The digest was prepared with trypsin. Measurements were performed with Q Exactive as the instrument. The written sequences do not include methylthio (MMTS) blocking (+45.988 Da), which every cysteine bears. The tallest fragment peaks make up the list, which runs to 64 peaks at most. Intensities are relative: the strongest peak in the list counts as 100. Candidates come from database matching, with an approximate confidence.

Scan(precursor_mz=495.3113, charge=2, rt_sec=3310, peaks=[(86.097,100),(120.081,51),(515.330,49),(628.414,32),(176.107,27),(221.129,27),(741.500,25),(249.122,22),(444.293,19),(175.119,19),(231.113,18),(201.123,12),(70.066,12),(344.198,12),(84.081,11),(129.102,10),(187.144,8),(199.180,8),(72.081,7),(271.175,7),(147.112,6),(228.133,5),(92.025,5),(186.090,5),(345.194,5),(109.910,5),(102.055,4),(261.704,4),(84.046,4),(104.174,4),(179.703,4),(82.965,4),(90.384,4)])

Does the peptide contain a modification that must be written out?
No modification to report.

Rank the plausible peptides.
FTILAGVIR
Confidence: very high, 99%

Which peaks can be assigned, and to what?
immonium V at 72.081, immonium L/I at 86.097, immonium F at 120.081, y1+ at 175.119, a2+ at 221.129, int. AGV at 228.133, b2-H2O+ at 231.113, b2+ at 249.122, y2-NH3+ at 271.175, b3-H2O+ at 344.198, y4+ at 444.293, y5+ at 515.330, y6+ at 628.414, y7+ at 741.500